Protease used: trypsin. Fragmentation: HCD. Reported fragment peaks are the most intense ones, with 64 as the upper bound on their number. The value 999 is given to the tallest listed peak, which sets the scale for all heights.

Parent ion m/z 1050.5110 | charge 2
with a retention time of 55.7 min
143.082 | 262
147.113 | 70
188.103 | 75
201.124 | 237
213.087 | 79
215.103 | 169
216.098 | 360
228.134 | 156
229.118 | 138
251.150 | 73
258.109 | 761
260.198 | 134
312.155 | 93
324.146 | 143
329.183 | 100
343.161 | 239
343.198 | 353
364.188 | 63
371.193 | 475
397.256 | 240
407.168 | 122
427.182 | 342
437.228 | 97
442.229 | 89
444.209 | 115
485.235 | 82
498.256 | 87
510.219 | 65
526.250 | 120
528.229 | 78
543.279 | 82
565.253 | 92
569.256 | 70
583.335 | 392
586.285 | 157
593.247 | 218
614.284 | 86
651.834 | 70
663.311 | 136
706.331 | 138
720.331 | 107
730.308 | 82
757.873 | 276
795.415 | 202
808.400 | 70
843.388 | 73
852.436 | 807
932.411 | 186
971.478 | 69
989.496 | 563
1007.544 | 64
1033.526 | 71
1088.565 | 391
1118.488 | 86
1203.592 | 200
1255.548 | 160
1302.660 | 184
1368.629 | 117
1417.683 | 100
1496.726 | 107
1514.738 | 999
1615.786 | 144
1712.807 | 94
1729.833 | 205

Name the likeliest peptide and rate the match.
#1 (carb)-VDINTPDVDVHGPDWHLK - 0.99

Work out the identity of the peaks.
143.082,b1+
147.113,y1+
188.103,int. NT-CO
201.124,int. DI-CO
213.087,int. PD
215.103,int. DV
216.098,int. NT
228.134,int. IN
229.118,int. DI
251.150,int. HL
258.109,b2+
260.198,y2+
312.155,int. PDV
324.146,int. WH
329.183,int. INT
343.161,int. DIN
343.198,a3+
371.193,b3+
397.256,y3+
407.168,int. HGPD
427.182,int. PDVD
437.228,int. WHL
444.209,int. DINT
485.235,b4+
526.250,int. PDVDV
569.256,b5-NH3+
583.335,y4+
586.285,b5+
651.834,y11++
663.311,int. PDVDVH
757.873,y13++
795.415,y6+
808.400,y14++
843.388,b15-H2O++
852.436,y7+
971.478,y8-H2O+
989.496,y8+
1088.565,y9+
1203.592,y10+
1302.660,y11+
1417.683,y12+
1496.726,y13-H2O+
1514.738,y13+
1615.786,y14+
1712.807,y15-NH3+
1729.833,y15+

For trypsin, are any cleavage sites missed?
Missed cleavages: none.